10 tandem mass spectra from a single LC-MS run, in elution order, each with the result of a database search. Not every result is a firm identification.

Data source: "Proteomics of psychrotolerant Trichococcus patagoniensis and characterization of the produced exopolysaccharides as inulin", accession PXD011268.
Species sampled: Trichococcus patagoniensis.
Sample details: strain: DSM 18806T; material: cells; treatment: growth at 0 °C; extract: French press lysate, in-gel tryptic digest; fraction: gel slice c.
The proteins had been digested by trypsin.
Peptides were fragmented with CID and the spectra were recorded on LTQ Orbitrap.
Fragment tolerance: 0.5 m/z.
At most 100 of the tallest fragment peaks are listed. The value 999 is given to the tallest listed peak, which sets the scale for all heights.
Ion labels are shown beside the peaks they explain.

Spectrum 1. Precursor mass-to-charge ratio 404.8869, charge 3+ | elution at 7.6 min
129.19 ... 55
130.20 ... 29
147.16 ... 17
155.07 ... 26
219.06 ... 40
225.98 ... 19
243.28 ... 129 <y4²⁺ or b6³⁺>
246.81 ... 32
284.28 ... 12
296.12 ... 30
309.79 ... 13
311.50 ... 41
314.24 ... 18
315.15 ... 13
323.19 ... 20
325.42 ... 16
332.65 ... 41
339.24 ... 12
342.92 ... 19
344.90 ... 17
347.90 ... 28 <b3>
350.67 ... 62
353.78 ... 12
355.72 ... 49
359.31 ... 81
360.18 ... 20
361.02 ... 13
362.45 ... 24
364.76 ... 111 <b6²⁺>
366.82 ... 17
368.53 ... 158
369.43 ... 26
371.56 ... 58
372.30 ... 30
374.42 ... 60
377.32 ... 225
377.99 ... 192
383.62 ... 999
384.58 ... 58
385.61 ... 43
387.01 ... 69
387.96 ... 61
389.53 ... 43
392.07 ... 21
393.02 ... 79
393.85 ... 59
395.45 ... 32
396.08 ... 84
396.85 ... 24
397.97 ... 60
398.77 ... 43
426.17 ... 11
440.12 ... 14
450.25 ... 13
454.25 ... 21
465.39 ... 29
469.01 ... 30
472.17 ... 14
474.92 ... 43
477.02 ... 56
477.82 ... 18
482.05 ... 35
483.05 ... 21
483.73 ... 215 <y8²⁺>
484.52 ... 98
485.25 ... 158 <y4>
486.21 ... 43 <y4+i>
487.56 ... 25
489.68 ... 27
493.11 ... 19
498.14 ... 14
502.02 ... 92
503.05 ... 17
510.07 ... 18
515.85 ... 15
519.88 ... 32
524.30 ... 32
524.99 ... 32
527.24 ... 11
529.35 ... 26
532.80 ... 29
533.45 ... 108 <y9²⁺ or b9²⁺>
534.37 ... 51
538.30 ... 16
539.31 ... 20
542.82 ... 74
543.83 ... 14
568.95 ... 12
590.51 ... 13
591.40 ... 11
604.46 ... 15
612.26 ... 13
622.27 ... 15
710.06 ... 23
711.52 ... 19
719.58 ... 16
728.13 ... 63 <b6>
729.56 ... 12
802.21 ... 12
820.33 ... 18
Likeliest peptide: M(ox)VTKDHPQIK
ID confidence: very strong
Other possibilities: none close

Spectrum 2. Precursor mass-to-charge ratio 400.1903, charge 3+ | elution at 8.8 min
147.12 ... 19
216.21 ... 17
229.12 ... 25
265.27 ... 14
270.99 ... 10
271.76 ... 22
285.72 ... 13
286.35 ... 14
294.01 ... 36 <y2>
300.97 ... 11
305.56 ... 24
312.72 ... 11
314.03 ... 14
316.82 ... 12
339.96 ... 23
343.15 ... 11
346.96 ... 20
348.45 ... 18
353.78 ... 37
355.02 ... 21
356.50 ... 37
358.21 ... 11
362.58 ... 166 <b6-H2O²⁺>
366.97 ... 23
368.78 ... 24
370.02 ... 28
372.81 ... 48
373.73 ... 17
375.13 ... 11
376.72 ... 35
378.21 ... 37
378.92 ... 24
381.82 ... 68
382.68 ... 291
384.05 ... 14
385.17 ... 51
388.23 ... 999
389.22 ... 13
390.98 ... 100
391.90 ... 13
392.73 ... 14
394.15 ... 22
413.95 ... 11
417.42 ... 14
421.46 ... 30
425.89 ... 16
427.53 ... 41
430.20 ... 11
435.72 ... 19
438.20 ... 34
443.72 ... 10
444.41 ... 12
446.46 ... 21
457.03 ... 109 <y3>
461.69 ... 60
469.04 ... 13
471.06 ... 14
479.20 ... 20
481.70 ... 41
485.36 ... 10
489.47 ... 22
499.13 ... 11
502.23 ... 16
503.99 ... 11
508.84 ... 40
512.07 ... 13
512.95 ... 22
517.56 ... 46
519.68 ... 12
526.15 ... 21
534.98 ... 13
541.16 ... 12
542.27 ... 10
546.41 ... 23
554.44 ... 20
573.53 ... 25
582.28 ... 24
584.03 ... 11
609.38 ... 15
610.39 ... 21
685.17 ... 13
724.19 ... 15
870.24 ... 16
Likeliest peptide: ELRDNNYM(ox)K
ID confidence: very strong
Other possibilities: none close

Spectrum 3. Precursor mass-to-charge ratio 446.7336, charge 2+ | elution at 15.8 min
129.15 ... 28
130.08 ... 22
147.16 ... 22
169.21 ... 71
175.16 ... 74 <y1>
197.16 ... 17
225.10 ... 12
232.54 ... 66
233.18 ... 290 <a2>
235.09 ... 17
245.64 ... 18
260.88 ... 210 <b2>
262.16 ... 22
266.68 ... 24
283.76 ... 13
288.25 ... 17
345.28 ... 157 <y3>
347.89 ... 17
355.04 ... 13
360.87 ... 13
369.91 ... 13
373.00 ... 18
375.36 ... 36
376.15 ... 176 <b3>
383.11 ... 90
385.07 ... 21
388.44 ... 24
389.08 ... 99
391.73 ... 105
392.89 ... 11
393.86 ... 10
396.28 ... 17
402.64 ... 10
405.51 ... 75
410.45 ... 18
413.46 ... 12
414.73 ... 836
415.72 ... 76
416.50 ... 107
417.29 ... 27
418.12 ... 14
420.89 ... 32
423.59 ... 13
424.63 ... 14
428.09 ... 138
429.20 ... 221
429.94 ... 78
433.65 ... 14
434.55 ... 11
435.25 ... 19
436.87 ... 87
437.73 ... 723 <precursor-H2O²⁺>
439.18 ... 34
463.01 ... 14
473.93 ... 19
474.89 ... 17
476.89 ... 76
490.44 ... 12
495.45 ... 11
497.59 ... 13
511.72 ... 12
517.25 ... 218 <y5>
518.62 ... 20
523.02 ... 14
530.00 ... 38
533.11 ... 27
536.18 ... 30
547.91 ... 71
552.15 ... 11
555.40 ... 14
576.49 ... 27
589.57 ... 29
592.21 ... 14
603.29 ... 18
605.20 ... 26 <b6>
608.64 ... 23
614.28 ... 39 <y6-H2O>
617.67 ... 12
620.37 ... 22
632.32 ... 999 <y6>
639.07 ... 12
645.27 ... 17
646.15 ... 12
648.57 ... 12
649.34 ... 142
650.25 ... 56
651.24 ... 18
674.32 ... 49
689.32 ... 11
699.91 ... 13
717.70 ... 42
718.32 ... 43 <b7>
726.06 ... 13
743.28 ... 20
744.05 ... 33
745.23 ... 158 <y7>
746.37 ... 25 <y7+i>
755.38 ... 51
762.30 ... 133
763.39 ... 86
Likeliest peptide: M(ox)IDTAGIR
ID confidence: very strong
Other possibilities: none close

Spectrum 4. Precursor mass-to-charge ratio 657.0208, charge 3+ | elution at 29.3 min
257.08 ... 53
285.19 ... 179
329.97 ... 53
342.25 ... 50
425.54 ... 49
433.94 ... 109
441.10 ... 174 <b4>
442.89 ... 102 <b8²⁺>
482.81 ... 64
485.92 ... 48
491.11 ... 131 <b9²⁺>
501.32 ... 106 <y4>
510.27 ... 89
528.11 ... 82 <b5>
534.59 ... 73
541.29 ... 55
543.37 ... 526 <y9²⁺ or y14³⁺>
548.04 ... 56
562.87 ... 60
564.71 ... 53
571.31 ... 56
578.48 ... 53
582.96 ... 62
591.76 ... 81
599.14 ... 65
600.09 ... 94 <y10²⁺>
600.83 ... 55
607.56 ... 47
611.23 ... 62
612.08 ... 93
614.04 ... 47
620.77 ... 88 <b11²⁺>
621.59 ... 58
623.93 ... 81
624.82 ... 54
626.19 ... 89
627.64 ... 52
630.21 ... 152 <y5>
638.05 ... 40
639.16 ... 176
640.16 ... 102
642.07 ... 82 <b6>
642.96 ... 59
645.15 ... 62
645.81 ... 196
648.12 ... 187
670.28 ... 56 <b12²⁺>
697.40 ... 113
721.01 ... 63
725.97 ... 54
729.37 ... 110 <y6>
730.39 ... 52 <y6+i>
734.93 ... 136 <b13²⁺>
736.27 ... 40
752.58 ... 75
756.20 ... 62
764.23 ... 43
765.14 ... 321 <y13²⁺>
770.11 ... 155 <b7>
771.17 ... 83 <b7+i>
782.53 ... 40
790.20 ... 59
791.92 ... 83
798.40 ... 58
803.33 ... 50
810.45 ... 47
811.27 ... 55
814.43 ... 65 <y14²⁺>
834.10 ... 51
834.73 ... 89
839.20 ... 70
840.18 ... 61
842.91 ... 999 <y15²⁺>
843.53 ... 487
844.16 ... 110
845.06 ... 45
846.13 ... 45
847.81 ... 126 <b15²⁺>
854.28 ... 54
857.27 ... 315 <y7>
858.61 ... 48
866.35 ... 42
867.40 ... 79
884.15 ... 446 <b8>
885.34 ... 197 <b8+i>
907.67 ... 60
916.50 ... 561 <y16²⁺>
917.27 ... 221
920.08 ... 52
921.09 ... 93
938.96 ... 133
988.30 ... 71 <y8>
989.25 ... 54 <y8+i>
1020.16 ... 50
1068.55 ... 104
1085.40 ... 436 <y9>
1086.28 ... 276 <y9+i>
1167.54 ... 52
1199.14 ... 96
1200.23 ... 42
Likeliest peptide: HFGVSNQNPMQVELLKK
ID confidence: very strong
Other possibilities: none close

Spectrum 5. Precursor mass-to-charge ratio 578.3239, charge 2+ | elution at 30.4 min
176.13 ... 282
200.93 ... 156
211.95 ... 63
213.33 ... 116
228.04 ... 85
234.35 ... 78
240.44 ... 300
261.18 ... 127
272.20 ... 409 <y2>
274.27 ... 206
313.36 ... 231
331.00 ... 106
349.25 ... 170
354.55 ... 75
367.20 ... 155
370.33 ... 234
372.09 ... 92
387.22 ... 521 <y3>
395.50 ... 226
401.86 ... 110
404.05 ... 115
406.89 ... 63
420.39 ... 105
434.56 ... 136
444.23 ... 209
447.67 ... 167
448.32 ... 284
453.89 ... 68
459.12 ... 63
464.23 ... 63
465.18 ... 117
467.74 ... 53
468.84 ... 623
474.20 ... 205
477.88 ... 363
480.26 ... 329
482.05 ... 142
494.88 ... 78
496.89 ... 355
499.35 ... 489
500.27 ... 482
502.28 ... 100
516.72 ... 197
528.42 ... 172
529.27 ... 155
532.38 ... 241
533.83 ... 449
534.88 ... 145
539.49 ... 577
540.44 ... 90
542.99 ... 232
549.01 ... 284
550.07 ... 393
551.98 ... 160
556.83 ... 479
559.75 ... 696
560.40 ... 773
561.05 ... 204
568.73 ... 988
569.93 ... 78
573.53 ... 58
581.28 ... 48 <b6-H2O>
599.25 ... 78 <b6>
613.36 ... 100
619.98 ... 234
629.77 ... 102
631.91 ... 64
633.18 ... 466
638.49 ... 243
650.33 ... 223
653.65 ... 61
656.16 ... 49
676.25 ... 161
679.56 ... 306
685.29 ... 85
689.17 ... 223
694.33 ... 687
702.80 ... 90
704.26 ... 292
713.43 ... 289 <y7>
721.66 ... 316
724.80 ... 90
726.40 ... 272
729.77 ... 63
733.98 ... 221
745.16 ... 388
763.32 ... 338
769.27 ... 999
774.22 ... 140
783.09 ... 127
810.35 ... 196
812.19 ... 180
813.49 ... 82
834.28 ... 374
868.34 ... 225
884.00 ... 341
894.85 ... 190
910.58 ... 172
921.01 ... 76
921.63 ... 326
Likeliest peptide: SIIEGVGLDPR
ID confidence: very strong
Other possibilities: none close

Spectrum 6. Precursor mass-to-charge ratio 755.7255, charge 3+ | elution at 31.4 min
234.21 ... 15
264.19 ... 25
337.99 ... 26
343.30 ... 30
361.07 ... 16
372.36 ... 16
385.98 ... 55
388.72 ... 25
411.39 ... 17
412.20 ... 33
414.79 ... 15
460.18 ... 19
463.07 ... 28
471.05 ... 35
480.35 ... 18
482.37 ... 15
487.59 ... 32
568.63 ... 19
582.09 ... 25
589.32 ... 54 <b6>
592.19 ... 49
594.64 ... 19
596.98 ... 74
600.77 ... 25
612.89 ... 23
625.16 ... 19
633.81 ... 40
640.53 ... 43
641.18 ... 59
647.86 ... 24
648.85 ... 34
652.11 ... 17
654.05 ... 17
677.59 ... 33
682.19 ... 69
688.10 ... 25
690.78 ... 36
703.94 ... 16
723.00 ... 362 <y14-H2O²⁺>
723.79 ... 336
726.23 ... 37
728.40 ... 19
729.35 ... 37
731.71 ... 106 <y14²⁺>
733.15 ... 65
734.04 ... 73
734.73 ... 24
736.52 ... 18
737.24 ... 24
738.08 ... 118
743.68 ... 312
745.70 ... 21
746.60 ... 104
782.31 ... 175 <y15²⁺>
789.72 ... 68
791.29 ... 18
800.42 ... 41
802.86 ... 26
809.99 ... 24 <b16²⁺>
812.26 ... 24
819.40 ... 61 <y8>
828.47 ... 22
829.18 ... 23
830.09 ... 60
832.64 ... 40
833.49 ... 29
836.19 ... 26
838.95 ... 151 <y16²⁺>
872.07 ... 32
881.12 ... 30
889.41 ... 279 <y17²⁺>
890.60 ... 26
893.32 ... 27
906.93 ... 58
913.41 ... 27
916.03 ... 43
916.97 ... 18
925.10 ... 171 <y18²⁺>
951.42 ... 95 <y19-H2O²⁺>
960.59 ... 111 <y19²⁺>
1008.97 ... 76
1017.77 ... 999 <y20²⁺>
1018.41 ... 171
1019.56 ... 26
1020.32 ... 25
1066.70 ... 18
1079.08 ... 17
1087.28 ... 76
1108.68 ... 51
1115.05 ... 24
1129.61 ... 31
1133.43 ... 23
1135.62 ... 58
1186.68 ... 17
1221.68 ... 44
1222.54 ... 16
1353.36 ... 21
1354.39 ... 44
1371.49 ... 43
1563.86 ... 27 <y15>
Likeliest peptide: TEDAATITSEDALKTAALSTQK
ID confidence: very strong
Other possibilities: none close

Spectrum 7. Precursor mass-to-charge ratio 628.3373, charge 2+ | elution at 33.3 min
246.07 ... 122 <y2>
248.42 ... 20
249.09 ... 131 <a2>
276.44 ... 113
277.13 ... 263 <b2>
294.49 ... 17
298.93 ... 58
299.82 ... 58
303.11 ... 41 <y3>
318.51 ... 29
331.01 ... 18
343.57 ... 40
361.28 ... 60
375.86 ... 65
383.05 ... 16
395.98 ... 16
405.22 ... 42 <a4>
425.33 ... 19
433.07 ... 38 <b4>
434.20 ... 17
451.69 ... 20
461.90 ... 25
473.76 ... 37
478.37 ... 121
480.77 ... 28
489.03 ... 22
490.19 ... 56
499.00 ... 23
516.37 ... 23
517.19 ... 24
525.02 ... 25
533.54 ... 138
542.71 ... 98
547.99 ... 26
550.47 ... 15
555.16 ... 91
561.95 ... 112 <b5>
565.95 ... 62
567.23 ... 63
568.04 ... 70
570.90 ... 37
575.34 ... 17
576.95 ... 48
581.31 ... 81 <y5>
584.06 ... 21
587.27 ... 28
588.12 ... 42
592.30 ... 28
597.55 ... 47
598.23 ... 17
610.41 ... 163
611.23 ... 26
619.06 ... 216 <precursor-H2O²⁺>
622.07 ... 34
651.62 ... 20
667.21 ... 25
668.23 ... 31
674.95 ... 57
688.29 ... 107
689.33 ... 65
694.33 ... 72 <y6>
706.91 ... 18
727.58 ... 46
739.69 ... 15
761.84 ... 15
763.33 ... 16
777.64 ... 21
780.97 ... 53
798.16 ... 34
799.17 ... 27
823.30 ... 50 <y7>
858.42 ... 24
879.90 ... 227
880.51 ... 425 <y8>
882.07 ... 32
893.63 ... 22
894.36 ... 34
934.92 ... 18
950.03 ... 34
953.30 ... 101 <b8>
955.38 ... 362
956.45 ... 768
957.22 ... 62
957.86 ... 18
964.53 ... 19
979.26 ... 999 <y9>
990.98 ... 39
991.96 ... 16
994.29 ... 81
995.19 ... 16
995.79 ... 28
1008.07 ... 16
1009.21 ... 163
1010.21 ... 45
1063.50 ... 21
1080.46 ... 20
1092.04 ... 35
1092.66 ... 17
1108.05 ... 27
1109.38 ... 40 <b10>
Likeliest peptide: YLVGEIYDGVK
ID confidence: very strong
Other possibilities: none close

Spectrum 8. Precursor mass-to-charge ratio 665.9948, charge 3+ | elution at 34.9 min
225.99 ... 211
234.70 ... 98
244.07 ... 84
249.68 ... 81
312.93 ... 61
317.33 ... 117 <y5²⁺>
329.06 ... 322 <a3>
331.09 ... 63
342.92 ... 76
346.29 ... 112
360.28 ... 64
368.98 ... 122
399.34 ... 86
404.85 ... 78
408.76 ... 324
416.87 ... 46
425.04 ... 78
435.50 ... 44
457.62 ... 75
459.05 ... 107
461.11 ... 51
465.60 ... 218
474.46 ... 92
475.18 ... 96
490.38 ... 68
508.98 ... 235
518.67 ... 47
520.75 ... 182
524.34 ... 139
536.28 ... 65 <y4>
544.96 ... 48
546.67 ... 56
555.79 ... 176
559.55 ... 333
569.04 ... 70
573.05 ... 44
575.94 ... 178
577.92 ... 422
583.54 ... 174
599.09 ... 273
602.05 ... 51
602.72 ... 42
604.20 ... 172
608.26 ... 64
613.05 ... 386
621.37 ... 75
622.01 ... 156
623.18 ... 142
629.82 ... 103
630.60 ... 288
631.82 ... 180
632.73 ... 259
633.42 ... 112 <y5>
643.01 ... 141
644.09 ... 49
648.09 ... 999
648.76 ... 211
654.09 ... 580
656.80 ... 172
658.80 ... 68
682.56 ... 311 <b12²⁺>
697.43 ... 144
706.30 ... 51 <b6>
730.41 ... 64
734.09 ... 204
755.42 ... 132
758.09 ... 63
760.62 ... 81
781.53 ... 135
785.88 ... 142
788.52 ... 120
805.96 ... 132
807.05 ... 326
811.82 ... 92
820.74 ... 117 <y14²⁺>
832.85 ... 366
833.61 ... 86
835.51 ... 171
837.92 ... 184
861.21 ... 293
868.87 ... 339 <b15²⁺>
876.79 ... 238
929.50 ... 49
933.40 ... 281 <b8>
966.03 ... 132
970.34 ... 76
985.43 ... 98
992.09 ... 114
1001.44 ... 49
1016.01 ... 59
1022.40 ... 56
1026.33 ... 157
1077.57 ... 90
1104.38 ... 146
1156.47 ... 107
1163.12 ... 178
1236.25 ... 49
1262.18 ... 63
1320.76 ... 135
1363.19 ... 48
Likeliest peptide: IQDDSFLNTEVTPEM(ox)LK
ID confidence: strong
Other possibilities: none close

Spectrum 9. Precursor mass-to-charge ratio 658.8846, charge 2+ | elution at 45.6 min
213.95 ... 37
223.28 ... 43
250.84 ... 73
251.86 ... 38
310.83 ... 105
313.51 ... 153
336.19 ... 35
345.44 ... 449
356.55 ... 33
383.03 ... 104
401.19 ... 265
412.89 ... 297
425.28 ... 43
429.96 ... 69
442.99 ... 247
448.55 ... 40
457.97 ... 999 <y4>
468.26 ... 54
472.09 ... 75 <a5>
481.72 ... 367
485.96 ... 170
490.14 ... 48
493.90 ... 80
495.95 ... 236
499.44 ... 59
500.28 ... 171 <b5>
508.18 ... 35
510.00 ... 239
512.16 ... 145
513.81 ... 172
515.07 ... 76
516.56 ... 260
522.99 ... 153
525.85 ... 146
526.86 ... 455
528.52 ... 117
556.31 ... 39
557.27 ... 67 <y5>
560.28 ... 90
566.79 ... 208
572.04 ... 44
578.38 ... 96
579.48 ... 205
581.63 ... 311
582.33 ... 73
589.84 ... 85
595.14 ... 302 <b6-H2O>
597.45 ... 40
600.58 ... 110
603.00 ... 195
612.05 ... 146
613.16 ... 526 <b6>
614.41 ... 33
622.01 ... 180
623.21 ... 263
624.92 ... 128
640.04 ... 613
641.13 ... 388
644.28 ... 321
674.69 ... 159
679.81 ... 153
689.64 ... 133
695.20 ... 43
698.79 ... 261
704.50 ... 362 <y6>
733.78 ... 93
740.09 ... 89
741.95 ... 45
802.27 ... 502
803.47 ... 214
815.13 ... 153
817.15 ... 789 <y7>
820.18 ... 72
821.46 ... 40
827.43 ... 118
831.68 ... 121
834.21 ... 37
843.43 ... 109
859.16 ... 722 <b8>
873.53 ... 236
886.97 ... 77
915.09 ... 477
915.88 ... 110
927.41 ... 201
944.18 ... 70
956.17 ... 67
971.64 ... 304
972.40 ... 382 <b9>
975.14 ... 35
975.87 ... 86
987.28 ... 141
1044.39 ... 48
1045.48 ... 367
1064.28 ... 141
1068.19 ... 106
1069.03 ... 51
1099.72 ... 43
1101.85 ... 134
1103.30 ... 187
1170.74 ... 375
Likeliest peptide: EADALLFVLPTK
ID confidence: moderate
Other possibilities: none close

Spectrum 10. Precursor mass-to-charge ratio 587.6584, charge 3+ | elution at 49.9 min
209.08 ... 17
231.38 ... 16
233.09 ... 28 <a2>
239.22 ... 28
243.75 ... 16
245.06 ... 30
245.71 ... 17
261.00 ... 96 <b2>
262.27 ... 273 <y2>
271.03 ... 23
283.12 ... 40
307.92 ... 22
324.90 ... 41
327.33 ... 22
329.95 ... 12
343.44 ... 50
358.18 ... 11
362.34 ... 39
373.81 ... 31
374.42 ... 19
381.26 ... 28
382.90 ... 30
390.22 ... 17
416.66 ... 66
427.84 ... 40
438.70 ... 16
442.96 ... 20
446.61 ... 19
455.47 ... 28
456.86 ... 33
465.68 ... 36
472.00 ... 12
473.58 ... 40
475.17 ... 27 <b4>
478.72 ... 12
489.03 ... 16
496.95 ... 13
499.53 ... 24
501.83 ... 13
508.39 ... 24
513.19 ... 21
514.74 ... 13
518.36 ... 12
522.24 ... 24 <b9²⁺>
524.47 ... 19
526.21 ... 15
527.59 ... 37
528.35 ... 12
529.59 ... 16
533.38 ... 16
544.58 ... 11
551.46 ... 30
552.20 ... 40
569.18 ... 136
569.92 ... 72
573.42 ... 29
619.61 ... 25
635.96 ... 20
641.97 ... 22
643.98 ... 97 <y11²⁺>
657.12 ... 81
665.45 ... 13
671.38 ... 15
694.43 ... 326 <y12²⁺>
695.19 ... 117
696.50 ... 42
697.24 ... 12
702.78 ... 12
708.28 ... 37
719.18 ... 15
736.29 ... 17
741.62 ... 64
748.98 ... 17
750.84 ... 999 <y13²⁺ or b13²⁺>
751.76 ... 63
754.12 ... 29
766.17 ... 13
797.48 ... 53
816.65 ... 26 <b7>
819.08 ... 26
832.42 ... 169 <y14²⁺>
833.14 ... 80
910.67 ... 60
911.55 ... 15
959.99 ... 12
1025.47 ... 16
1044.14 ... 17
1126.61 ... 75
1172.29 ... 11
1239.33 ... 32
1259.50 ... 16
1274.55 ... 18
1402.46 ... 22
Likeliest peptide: PYITDILAREVLDSR
ID confidence: very strong
Other possibilities: none close